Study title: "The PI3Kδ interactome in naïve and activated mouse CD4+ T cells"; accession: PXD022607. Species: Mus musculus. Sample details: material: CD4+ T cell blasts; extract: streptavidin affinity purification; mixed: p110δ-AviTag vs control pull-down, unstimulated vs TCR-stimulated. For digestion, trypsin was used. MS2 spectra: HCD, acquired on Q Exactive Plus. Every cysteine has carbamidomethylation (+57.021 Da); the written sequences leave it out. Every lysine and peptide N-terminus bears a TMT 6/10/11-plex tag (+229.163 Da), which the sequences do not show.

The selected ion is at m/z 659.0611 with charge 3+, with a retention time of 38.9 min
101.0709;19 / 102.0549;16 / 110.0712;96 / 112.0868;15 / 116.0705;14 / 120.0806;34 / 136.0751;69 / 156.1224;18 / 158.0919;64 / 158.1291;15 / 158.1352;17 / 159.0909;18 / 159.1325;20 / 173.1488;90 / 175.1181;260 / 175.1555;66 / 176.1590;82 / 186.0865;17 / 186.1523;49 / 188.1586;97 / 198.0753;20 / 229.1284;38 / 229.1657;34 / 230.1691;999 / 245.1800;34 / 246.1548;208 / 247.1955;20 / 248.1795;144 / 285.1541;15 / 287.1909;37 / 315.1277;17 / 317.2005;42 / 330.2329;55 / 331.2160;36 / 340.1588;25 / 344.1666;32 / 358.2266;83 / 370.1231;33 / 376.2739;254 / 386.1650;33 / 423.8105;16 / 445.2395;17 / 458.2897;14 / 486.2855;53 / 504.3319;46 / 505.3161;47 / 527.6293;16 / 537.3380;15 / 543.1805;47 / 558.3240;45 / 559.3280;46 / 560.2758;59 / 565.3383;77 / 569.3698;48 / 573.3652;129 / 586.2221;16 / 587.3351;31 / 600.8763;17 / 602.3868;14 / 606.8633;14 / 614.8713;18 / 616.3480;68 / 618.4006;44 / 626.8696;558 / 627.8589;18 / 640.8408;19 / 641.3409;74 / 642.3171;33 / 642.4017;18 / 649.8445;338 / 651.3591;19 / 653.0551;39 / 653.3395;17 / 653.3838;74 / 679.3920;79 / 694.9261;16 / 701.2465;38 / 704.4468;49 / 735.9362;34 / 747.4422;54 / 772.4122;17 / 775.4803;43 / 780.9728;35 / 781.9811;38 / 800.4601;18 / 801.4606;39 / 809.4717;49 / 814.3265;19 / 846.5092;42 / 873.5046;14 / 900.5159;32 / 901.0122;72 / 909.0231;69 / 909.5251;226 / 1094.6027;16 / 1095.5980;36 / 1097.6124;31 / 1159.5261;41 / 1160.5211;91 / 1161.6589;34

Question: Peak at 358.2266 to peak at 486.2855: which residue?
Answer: The gap comes to 128.0589. The residue that fits is glutamine (Q), residue mass 128.0586.

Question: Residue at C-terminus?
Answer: Lysine, symbol K.

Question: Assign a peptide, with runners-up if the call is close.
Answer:
1. QQTANKVEIEK (99%)

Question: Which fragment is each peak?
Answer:
y1+	376.2739
y2+	505.3161
y3+	618.4006
y4+	747.4422
y5+	846.5092
y6++	602.3868
y8++	694.9261
y10++	809.4717
b1+	358.2266
b2+	486.2855
b3+	587.3351
b5+	772.4122
b6++	565.3383
b7++	614.8713
b8++	679.3920
b9++	735.9362
b10++	800.4601
b4-NH3+	641.3409
a1+	330.2329
a2+	458.2897
precursor-H2O+++	653.0551
precursor-NH3+++	653.3838
Q immonium	101.0709
E immonium	102.0549
whole tag	230.1691